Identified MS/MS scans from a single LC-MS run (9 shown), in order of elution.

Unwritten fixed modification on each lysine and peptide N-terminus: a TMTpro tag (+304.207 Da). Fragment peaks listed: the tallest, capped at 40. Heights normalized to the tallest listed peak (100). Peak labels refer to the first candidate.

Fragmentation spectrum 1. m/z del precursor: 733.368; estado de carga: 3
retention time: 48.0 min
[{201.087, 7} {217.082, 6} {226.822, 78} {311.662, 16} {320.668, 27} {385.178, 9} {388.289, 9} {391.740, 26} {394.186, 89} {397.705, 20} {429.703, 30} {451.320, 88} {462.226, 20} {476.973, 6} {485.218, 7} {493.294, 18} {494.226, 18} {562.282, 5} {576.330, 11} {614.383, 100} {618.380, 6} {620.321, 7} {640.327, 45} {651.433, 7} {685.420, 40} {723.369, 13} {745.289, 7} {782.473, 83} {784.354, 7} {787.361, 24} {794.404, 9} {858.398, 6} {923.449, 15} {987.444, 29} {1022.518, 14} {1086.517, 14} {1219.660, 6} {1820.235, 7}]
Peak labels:
int. AE 201.09
int. TD 217.08
y4++ 391.74
y1+ 451.32
b2+ 493.29
b3-CH4SO+ 576.33
y2+ 614.38
b3+ 640.33
y3+ 685.42
b4-CH4SO+ 723.37
y4+ 782.47
b4+ 787.36
b5-CH4SO+ 794.40
b5+ 858.40
b6-CH4SO+ 923.45
b6+ 987.44
b7-CH4SO+ 1022.52
b7+ 1086.52
Sequences that fit:
#1 STM[+15.9949]M[+15.9949]AEVTDNPAYK (prob. 0.99)
Monoisotopic mass: 2197.0892 Da
Measured neutral mass: 2197.082 Da
Stretches of unproven order: S1-T2, T8-N10

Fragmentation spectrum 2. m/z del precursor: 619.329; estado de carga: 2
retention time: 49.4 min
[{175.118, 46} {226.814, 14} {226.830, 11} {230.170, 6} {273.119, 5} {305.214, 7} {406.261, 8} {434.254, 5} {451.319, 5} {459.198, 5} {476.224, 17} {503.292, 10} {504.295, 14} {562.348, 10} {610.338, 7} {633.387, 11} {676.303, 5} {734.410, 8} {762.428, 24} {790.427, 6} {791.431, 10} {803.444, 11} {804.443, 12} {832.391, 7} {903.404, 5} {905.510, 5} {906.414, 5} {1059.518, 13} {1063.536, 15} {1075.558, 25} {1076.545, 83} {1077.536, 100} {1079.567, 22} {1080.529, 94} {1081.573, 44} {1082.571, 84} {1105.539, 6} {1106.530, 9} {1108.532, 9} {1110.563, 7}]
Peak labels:
y1+ 175.12
y2-NH3+ 273.12
cleaved tag 305.21
b1+ 406.26
y3-NH3+ 459.20
y3+ 476.22
b3+ 562.35
b4+ 633.39
y5+ 676.30
b5+ 762.43
y7+ 832.39
b7+ 1063.54
Sequences that fit:
#1 TGVAEWDR (prob. 0.99)
Monoisotopic mass: 1236.6423 Da
Measured neutral mass: 1236.643 Da
Stretches of unproven order: G2-V3, W6-D7

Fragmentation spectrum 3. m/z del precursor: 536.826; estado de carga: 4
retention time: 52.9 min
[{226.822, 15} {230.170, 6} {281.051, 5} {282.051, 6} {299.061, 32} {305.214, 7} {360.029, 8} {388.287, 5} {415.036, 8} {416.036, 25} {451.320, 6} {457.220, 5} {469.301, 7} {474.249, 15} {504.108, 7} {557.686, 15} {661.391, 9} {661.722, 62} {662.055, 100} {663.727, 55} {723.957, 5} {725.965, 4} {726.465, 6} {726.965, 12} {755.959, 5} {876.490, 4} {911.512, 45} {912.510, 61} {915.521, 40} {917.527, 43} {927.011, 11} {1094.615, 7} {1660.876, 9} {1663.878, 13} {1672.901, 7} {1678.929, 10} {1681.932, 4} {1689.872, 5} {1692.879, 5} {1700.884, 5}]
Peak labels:
cleaved tag 305.21
y4-NH3+ 457.22
b3++ 469.30
y4+ 474.25
b7+++ 557.69
y7+ 1094.62
Sequences that fit:
#1 AKELGMKPMAR (prob. 0.90)
Monoisotopic mass: 2143.2791 Da
Measured neutral mass: 2143.275 Da
Stretches of unproven order: A1-E3, G5-K7, P8-R11

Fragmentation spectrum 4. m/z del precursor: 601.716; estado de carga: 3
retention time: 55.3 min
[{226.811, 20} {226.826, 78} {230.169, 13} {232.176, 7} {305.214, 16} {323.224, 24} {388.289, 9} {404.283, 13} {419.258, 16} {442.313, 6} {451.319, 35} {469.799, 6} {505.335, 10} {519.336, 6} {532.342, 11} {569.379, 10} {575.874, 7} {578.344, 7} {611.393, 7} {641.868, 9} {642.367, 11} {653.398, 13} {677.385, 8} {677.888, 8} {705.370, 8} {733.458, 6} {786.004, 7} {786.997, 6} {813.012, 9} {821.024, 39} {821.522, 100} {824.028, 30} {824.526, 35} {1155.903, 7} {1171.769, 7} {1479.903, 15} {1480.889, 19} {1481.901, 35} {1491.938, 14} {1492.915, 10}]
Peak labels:
cleaved tag 305.21
y1+ 451.32
b3++ 469.80
b4++ 519.34
b5++ 575.87
b6++ 611.39
y3+ 653.40
Sequences that fit:
#1 KSNVIAMK (prob. 0.90)
Monoisotopic mass: 1802.1270 Da
Measured neutral mass: 1802.126 Da
Stretches of unproven order: K1-N3

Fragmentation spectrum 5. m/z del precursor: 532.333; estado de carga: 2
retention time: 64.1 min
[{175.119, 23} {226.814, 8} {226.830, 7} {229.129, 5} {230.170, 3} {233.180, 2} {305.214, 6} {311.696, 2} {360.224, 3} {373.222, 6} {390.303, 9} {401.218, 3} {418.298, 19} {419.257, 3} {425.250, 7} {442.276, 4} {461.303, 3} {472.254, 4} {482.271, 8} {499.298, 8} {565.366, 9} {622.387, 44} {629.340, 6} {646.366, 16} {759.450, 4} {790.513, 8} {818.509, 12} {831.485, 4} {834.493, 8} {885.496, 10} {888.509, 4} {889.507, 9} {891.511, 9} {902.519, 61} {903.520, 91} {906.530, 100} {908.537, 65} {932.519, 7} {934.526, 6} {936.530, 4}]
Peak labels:
y1+ 175.12
y2-NH3+ 229.13
cleaved tag 305.21
a1+ 390.30
int. FGPV 401.22
b1+ 418.30
y4-NH3+ 425.25
y4+ 442.28
y5-NH3+ 482.27
y5+ 499.30
b2+ 565.37
b3+ 622.39
y6-NH3+ 629.34
y6+ 646.37
a5+ 790.51
b5+ 818.51
Sequences that fit:
#1 IFGPVAR (prob. 0.99)
Monoisotopic mass: 1062.6511 Da
Measured neutral mass: 1062.651 Da
Stretches of unproven order: P4-V5

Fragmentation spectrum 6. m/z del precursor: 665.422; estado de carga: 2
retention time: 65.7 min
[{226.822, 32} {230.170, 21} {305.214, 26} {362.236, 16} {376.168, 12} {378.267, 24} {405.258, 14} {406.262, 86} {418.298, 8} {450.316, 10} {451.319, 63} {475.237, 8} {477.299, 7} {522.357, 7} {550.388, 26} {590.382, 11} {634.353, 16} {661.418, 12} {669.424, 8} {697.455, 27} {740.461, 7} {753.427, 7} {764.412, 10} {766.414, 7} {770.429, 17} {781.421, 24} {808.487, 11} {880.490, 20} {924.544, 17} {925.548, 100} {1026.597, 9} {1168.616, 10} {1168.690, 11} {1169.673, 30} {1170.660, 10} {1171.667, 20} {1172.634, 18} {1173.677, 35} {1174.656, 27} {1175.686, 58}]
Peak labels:
cleaved tag 305.21
a1+ 378.27
b1+ 406.26
y1+ 451.32
b2+ 477.30
y2+ 522.36
b3+ 590.38
b4+ 661.42
y3+ 669.42
y4+ 740.46
b5+ 808.49
Sequences that fit:
#1 TALAFAK (prob. 0.99)
Monoisotopic mass: 1328.8313 Da
Measured neutral mass: 1328.829 Da
Stretches of unproven order: none

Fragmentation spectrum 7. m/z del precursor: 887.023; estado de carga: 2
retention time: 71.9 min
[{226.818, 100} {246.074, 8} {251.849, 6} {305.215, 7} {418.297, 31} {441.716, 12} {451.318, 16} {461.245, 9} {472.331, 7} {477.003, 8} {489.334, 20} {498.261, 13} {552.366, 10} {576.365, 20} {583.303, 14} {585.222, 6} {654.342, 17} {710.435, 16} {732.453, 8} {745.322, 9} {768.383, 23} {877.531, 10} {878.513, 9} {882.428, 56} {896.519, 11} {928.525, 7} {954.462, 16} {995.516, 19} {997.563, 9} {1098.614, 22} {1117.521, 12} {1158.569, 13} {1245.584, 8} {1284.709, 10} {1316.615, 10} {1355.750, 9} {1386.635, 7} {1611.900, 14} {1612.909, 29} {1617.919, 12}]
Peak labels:
cleaved tag 305.22
b1+ 418.30
y1+ 451.32
b2+ 489.33
y2+ 552.37
b3+ 576.37
y4+ 710.44
b6+ 877.53
precursor-NH3++ 878.51
y5+ 896.52
y6+ 997.56
y7+ 1098.61
y9+ 1284.71
y10+ 1355.75
Sequences that fit:
#1 IASVTTWGTTK (prob. 0.99)
Monoisotopic mass: 1772.0329 Da
Measured neutral mass: 1772.031 Da
Stretches of unproven order: G8-T9
Likely interfering peptide: YDANNIYLAAQYTQTYNATR (3+, m/z 886.78): y4+ 461.25, b2+ 583.30, b3+ 654.34, b4+ 768.38, b5+ 882.43, y8+ 954.46, b6+ 995.52, y9+ 1117.52, b7+ 1158.57, y10+ 1245.58, y11+ 1316.62

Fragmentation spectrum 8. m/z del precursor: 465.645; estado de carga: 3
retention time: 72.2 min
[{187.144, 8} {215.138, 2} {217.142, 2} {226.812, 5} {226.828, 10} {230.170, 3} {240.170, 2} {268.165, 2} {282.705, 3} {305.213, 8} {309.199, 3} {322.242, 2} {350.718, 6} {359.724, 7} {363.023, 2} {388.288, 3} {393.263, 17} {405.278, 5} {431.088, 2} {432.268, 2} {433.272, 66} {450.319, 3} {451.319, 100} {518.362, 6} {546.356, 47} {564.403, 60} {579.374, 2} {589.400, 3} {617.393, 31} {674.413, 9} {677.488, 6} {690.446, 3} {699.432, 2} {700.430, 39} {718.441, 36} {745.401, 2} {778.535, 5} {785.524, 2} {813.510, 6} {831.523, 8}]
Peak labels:
int. TL-CO 187.14
int. TL 215.14
y2++ 282.71
cleaved tag 305.21
a1+ 405.28
b1+ 433.27
y1+ 451.32
a2+ 518.36
b2+ 546.36
y2+ 564.40
a3+ 589.40
b3+ 617.39
y3+ 677.49
a4+ 690.45
b4-H2O+ 700.43
b4+ 718.44
y4+ 778.54
b5-H2O+ 813.51
b5+ 831.52
Sequences that fit:
#1 QLATLIK (prob. 0.90)
#2 QLATLLK (prob. 0.05)
The sequence fits with Ile and with Leu.
Monoisotopic mass: 1393.9154 Da
Measured neutral mass: 1393.913 Da
Stretches of unproven order: none

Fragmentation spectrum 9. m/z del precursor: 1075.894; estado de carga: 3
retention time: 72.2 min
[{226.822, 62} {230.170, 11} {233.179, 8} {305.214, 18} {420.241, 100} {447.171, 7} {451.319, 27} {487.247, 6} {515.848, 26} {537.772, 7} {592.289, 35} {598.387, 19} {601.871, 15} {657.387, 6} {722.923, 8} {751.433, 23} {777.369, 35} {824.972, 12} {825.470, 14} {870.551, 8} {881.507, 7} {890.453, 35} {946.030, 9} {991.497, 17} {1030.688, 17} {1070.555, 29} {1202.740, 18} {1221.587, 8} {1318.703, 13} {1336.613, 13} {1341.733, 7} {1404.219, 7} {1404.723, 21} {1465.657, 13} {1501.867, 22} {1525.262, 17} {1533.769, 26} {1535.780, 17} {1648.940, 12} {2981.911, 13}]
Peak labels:
cleaved tag 305.21
int. TTED 447.17
y1+ 451.32
y3++ 515.85
y2+ 598.39
y5++ 601.87
y6-NH3++ 657.39
y7++ 722.92
y8++ 751.43
y9++ 824.97
y9++ isotope 825.47
y10++ 881.51
y11++ 946.03
y3+ 1030.69
y5+ 1202.74
y20++ 1404.22
y20++ isotope 1404.72
y8+ 1501.87
y9+ 1648.94
Sequences that fit:
#1 NGDGQITTEDELFGNQGDKFK (prob. 0.99)
Monoisotopic mass: 3224.6771 Da
Measured neutral mass: 3224.660 Da
Stretches of unproven order: G2-D10, N15-Q16, G17-D18

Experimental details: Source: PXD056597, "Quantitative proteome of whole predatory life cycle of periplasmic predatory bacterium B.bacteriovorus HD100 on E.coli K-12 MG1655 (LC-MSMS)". The sample derives from Bdellovibrio bacteriovorus HD100. Recorded for this sample: strain: HD100 and K-12 MG1655; material: cell pellet; genotype: wild type; medium: Ca/HEPES buffer. Digested with trypsin. Spectrometer: Orbitrap Fusion Lumos.